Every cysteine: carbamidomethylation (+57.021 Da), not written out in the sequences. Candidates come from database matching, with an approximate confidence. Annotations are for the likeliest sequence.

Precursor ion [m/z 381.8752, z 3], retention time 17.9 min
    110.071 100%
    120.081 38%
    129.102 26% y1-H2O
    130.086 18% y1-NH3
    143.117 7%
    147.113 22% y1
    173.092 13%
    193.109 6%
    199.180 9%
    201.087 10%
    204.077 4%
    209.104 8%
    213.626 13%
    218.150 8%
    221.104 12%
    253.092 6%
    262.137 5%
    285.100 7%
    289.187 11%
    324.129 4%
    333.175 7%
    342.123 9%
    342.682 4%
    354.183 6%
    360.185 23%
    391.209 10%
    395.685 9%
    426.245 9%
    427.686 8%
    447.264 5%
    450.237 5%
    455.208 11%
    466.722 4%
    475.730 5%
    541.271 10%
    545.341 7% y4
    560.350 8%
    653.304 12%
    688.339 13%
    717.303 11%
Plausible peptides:
1. QNQDILREK [90%]
PTMs: none
Elemental formula: C47H82N16O17
Explained intensity: 14%
Bonds covered: 2 of 8
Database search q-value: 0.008
Neutral mass: 1142.604 Da
Residues the ladder does not order: Q1-I5, L6-E8
Further peaks fit a co-eluting peptide: HM[+15.9949]GLFDHAAK, charge 3, m/z 381.52; its peaks: y2 218.15 | b2 285.10 | y3 289.19 | b3 342.12 | y4 426.25 | b4 455.21 | y5 541.27 | y6 688.34 | b6 717.30

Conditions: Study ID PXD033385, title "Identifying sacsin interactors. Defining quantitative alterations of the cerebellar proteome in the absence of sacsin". Species listed for the study: Homo sapiens and Mus musculus. Sample details: strain: C57BL/6; material: cerebellum; genotype: wild type; extract: whole tissue lysate (8 M urea); method: Orbitrap Exploris 480. The sample was digested using trypsin. Fragmentation used: HCD.